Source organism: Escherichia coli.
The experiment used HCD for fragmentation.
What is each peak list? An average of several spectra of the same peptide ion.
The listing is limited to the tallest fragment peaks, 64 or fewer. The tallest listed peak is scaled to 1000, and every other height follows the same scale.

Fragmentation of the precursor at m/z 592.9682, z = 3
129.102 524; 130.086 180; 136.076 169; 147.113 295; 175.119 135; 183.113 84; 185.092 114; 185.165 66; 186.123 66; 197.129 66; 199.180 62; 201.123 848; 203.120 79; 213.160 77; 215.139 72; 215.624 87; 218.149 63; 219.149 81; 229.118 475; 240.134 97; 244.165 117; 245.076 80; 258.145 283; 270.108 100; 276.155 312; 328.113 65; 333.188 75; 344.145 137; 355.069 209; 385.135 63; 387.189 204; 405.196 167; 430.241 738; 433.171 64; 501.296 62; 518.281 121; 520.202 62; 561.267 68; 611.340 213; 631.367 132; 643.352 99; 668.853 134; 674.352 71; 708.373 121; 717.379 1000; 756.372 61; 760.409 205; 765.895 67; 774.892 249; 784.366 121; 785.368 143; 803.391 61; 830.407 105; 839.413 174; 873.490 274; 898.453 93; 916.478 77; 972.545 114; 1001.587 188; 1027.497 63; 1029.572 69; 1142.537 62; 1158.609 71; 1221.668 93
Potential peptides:
  VEDPDGYKIELIEEK, probability 99%
Monoisotopic mass: 1775.8829 Da
Bonds covered: 13 of 14
Protein's organism: Escherichia coli
Explained peaks: y12²⁺ at 717.379, a2 at 201.123, y1-H2O at 129.102, b2 at 229.118, y2 at 276.155, y1 at 147.113, y2-H2O at 258.145, y7 at 873.490, y13²⁺ at 774.892, y10²⁺ at 611.340, y6 at 760.409, y3-H2O at 387.189, y8 at 1001.587, y1-NH3 at 130.086, y14²⁺ at 839.413, imm(Y) at 136.076, y3 at 405.196, b3 at 344.145, y11²⁺ at 668.853, y5 at 631.367, y4 at 518.281, y12-H2O²⁺ at 708.373, y14-H2O²⁺ at 830.407, PDG internal at 270.108, y10 at 1221.668, ED internal at 245.076, PDGYKI internal at 674.352, PDGYK internal at 561.267, DPD internal at 328.113, PDGY internal at 433.171, DPDG internal at 385.135, y8²⁺ at 501.296